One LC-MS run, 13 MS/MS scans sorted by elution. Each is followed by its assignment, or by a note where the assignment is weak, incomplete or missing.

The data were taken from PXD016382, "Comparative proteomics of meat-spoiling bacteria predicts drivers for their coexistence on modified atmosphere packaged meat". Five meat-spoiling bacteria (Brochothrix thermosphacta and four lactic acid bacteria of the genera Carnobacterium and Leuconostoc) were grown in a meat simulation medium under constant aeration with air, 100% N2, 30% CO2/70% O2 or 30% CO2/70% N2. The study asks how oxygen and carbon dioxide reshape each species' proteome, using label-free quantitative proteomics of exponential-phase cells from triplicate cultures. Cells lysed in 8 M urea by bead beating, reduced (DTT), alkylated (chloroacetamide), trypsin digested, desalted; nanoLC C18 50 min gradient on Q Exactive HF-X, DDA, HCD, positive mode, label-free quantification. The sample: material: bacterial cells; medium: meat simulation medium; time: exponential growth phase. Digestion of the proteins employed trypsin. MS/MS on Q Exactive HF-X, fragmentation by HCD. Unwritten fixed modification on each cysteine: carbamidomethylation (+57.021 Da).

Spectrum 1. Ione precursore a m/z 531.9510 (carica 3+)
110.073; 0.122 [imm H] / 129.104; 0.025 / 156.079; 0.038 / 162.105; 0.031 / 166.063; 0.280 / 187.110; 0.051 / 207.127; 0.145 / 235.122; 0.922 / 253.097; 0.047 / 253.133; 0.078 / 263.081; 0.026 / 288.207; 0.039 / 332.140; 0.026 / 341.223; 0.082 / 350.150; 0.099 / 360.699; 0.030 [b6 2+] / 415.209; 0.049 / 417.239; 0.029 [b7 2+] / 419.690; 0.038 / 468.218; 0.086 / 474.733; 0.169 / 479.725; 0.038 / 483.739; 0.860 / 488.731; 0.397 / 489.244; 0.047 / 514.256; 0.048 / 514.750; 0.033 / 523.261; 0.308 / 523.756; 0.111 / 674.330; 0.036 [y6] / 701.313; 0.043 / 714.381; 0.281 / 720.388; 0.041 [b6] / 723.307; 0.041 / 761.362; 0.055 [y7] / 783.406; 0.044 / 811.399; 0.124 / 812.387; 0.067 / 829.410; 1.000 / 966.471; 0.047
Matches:
1) HRLPSELSGGEQQR [60%]

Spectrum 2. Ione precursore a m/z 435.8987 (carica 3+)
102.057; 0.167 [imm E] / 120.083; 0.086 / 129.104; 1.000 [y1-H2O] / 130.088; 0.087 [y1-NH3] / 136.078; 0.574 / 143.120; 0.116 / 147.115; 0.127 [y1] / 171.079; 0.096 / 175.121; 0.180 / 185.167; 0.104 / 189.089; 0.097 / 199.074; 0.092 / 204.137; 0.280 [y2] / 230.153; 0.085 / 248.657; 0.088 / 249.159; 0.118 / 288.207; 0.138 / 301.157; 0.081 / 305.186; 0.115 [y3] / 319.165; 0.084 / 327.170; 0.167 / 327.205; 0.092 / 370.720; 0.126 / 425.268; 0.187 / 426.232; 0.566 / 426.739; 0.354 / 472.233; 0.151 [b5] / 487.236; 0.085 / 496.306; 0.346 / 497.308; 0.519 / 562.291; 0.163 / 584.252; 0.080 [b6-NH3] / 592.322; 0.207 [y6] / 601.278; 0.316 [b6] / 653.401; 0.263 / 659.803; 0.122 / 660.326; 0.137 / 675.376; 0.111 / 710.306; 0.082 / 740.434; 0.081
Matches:
1) RGSNGELGMVTGK [99%]

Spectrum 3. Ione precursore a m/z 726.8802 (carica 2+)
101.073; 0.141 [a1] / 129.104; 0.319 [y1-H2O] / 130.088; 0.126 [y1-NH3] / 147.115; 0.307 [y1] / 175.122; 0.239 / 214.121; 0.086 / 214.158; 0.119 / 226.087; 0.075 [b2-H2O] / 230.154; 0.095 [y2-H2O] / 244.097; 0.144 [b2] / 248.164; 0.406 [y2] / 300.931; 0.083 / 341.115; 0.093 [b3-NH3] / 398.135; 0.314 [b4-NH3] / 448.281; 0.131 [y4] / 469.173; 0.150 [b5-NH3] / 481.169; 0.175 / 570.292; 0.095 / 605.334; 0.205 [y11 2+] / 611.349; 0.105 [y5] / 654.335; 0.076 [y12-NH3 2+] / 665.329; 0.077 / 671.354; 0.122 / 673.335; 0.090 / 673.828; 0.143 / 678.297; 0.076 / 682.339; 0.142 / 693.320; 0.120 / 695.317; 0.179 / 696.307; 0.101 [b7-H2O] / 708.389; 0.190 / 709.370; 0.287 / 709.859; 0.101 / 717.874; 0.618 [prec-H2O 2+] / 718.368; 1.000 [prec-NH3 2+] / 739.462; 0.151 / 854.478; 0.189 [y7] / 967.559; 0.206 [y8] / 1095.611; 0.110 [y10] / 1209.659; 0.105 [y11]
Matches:
1) QDNGALDKYSITK [99%]

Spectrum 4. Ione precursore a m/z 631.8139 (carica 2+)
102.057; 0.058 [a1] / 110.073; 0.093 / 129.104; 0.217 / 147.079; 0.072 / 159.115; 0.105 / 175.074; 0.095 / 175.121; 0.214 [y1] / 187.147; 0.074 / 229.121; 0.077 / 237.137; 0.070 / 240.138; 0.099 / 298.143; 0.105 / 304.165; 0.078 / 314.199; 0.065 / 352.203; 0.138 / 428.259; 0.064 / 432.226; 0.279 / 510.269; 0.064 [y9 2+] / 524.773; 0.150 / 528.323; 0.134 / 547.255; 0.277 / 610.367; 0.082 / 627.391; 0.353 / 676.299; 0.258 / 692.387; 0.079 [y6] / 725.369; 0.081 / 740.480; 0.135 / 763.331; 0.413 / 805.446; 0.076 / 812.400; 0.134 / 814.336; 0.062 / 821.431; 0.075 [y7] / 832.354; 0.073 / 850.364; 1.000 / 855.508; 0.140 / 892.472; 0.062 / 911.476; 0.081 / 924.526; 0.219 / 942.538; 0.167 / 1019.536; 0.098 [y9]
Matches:
1) ENPTESLMVSR [90%]
Probable second peptide in the scan: KALNTVIDSVSSEDQER/3 at m/z 630.99, with 304.165 [y2], 432.226 [y3], 528.323 [b5], 547.255 [y4], 627.391 [b6], 676.299 [y5], 740.480 [b7], 763.331 [y6], 850.364 [y7], 855.508 [b8], 942.538 [b9]

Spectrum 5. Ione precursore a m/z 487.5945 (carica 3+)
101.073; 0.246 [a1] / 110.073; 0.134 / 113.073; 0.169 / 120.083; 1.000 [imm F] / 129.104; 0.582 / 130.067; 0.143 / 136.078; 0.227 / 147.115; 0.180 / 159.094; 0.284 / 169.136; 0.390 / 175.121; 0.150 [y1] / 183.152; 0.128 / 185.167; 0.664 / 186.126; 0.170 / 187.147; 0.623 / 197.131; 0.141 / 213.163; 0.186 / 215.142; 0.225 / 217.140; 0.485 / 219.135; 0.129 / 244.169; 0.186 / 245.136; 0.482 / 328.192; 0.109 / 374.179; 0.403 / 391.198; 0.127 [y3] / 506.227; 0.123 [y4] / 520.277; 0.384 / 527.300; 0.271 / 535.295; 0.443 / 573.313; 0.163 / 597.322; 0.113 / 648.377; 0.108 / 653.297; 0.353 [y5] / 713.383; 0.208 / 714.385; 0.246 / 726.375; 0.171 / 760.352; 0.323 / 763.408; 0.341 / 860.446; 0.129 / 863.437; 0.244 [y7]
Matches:
1) QKNNLPIFDESR [90%]
Probable second peptide in the scan: LVDIPQYK/2 at m/z 488.29, with 147.115 [y1], 213.163 [b2], 328.192 [b3], 535.295 [y4], 648.377 [y5], 763.408 [y6]

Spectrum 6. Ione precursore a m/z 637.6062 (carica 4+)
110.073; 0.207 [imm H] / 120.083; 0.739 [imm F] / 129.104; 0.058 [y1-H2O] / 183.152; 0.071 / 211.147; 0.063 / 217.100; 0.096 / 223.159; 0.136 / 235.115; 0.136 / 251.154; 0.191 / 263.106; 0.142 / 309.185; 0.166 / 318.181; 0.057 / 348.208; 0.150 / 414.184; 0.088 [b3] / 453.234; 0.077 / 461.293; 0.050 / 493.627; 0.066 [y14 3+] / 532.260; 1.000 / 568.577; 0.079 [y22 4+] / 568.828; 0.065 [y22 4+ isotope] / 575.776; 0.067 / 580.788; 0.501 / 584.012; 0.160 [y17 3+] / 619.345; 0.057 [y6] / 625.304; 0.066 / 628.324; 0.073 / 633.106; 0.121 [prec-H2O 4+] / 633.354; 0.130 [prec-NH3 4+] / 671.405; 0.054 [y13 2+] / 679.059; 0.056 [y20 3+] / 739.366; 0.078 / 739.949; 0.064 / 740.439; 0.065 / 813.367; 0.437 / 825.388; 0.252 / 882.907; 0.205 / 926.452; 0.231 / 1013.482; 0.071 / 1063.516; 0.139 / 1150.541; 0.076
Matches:
1) EFHVVADTGIHARPATLLVQSASK [90%]

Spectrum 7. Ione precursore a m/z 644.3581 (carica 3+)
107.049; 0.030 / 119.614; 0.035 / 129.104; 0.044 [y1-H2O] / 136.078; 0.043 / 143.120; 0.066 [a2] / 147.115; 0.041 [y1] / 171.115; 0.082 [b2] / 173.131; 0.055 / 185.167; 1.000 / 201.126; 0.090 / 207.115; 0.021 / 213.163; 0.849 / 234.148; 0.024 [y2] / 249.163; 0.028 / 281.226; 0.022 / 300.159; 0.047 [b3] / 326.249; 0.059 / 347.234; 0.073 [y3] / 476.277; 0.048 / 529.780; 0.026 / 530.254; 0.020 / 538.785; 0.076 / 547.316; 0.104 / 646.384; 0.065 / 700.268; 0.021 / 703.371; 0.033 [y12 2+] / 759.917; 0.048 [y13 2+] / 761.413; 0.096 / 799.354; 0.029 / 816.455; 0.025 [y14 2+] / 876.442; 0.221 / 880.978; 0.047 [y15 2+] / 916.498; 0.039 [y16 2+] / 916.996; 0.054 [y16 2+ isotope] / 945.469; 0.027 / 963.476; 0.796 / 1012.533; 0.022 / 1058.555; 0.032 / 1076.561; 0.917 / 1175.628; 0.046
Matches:
1) VAELLSEKETLENQLSK [90%]
Probable second peptide in the scan: LVISDDVAETVK/2 at m/z 644.86, with 213.163 [b2], 326.249 [b3], 476.277 [y4], 547.316 [y5], 646.384 [y6], 761.413 [y7], 876.442 [y8], 963.476 [y9], 1076.561 [y10], 1175.628 [y11]

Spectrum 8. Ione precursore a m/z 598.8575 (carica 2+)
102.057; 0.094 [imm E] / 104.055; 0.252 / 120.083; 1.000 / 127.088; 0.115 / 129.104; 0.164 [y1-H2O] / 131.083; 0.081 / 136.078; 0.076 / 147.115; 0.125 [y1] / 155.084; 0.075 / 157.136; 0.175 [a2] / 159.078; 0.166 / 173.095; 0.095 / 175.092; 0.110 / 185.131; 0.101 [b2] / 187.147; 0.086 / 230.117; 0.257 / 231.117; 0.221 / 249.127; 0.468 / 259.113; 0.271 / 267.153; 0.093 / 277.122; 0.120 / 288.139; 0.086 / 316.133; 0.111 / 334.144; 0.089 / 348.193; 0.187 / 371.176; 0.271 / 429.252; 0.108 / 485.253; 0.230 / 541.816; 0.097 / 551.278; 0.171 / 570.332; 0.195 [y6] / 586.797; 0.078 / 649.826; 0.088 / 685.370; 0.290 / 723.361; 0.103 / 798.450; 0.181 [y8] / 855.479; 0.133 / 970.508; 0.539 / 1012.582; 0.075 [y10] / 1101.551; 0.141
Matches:
1) AITLEVPGATPK [90%]

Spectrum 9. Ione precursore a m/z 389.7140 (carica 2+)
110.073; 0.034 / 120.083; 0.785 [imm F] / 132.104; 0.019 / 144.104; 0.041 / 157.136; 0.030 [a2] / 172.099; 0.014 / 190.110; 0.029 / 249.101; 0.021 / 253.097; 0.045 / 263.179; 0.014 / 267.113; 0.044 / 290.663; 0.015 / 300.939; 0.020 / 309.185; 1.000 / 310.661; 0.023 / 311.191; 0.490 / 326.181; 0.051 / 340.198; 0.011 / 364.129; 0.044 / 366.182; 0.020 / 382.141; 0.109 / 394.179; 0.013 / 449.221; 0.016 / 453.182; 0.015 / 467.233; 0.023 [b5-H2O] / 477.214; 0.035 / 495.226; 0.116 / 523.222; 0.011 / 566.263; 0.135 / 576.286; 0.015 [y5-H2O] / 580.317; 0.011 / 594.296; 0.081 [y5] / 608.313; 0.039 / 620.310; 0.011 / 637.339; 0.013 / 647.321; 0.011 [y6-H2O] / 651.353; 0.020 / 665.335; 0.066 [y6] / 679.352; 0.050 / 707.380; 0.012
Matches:
1) IADNAFK [85%]

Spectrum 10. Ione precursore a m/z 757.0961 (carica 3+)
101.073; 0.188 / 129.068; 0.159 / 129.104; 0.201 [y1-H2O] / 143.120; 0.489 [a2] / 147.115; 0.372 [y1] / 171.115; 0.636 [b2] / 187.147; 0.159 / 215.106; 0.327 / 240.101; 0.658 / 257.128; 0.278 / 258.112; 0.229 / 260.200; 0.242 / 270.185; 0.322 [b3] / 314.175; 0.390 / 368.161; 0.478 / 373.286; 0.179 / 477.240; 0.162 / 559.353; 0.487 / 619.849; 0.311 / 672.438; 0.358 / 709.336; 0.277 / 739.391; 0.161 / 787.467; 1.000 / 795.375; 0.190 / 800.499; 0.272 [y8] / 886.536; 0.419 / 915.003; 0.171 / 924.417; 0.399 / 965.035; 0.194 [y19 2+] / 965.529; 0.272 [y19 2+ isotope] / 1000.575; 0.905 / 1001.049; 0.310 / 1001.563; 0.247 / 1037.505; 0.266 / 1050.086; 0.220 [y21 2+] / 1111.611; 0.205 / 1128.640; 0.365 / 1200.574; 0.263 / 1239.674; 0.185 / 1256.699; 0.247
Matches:
1) AVVATSAEEANKNAIDGGILVVK [60%]
Probable second peptide in the scan: EQQQNVDLGEIIK/2 at m/z 757.41, with 258.112 [b2], 260.200 [y2], 373.286 [y3], 559.353 [y5], 672.438 [y6], 787.467 [y7], 886.536 [y8], 1000.575 [y9], 1128.640 [y10], 1256.699 [y11]

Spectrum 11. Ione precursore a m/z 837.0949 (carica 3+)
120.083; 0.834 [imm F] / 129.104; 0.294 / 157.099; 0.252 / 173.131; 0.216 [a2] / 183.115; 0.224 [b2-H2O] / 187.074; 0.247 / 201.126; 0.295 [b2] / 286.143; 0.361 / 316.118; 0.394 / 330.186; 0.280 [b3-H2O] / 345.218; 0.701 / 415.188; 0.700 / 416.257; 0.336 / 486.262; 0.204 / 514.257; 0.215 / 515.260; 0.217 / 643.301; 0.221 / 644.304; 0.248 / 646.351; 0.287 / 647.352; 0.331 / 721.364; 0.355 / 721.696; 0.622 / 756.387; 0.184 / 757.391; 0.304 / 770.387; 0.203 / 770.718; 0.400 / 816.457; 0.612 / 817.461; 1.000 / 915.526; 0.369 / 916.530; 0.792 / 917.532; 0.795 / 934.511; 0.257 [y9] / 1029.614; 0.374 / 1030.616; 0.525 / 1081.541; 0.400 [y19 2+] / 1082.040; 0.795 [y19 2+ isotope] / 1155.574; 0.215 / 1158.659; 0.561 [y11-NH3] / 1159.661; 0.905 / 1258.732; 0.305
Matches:
1) VTFPEEYHSEDLKGAEAVFNVK [60%]

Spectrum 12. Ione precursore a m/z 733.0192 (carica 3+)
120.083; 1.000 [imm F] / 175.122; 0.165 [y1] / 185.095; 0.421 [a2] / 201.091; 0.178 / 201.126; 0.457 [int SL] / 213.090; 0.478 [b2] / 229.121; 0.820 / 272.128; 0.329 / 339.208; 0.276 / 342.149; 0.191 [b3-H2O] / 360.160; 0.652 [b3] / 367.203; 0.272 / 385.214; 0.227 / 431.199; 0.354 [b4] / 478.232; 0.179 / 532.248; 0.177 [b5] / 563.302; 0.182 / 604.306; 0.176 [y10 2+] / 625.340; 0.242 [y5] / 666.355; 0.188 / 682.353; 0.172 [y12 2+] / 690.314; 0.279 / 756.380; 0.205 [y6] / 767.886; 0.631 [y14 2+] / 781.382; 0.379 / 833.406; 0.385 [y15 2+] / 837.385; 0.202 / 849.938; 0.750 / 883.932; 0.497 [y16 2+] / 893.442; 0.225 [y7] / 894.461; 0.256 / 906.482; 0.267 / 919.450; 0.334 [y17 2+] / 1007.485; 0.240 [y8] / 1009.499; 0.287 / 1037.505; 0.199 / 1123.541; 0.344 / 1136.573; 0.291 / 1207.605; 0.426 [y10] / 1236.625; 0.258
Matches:
1) DPFATMGNGVSLNHMYSVTR [99%]

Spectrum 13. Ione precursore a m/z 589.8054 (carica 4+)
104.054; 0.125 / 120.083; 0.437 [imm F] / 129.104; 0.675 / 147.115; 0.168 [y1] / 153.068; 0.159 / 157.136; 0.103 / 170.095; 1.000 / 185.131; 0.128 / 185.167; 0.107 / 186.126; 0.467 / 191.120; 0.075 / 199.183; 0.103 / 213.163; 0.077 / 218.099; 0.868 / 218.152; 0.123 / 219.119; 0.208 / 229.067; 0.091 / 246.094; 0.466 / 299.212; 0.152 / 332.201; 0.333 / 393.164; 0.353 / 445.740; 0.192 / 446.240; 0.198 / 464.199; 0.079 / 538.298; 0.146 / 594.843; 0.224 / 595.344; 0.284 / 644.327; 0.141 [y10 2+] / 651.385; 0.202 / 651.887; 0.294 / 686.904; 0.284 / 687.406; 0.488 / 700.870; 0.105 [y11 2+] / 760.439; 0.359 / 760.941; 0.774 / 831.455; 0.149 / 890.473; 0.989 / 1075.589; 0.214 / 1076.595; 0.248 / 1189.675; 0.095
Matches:
1) TPGETLDELLNFEEHLKNEK [60%]